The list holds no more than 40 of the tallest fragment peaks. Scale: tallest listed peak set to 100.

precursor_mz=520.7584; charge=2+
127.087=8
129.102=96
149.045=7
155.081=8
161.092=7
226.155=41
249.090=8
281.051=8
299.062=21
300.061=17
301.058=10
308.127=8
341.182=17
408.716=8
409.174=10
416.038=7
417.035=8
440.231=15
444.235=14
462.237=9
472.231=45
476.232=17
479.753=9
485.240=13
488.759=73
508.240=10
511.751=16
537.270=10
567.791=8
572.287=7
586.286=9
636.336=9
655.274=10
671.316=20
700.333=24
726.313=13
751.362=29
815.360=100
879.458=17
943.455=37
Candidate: PKDYKTM[Oxidation]AA (99%)
Formula: C45H73N11O15S; Mass error: +1.4 ppm; Intensity explained: 61%; Cleavages seen: 8 of 8; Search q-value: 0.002; From protein: cAMP-dependent protein kinase type I-alpha regulatory subunit (PRKAR1A, P10644); Protein positions: 119-127; Stretches of unproven order: none
Matched peaks: y2 (161.092), b2 (226.155), int(TM[Oxidation]) (249.090), y3 (308.127), b3 (341.182), y4 (409.174), y8-CH4SO(2+) (440.231), y8(2+) (472.231), b8(2+) (476.232), precursor-CH4SO(2+) (488.759), int(DYKT) (508.240), precursor-H2O(2+) (511.751), y5 (537.270), y6-CH4SO (636.336), y6 (700.333), y7-CH4SO (751.362), y7 (815.360), y8-CH4SO (879.458), y8 (943.455)

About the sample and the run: Sample organism: Homo sapiens. Recorded for this sample: extract: HLA-I bound peptides (immunoprecipitation). A protease was not used on the sample before the peptides were measured. Run on Orbitrap Fusion Lumos, fragmented with HCD.